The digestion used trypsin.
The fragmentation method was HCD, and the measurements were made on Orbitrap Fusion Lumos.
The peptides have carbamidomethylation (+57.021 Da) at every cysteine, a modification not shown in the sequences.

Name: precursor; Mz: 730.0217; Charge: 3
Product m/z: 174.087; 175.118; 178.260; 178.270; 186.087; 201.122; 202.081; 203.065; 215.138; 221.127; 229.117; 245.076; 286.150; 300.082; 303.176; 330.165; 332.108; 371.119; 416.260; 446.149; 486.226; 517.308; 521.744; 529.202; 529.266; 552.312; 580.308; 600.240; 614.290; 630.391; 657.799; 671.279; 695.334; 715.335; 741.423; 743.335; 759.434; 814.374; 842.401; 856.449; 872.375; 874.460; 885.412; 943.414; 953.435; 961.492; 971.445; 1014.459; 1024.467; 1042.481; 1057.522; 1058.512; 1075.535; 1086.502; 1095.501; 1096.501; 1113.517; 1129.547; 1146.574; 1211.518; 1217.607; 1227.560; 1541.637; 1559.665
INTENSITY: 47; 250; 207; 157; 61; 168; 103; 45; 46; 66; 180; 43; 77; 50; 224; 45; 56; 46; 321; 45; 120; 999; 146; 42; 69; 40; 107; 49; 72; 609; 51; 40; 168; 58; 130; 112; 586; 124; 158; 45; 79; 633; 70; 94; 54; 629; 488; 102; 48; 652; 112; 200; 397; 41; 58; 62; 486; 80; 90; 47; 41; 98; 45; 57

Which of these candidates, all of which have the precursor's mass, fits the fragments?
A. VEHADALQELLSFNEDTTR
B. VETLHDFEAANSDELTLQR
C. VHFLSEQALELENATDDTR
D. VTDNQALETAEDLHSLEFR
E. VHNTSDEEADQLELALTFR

Candidate B. Matched b and y ions by option: 2 for A, 24 for B, 1 for C, 2 for D and 1 for E.

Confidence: very strong, 99%
Peak annotations:
m/z 174.087: int(NS-CO)
m/z 175.118: y1
m/z 186.087: int(AN)
m/z 201.122: a2
m/z 202.081: int(NS)
m/z 203.065: int(SD)
m/z 215.138: int(TL)
m/z 229.117: b2
m/z 245.076: int(DE)
m/z 286.150: y2-NH3
m/z 303.176: y2
m/z 330.165: b3
m/z 332.108: int(SDE)
m/z 416.260: y3
m/z 446.149: int(NSDE)
m/z 486.226: b8^2+
m/z 517.308: y4
m/z 521.744: b9^2+
m/z 529.202: int(HDFE)
m/z 529.266: y9-H2O^2+
m/z 552.312: a5
m/z 580.308: b5
m/z 614.290: b11^2+
m/z 630.391: y5
m/z 657.799: b12^2+
m/z 695.334: b6
m/z 741.423: y6-H2O
m/z 759.434: y6
m/z 842.401: b7
m/z 856.449: y7-H2O
m/z 874.460: y7
m/z 953.435: b8-H2O
m/z 961.492: y8
m/z 971.445: b8
m/z 1024.467: b9-H2O
m/z 1042.481: b9
m/z 1057.522: y9-H2O
m/z 1058.512: y9-NH3
m/z 1075.535: y9
m/z 1095.501: b10-H2O
m/z 1096.501: b10-H2O isotope
m/z 1113.517: b10
m/z 1129.547: y10-NH3
m/z 1146.574: y10
m/z 1217.607: y11
m/z 1227.560: b11
m/z 1541.637: b14-NH3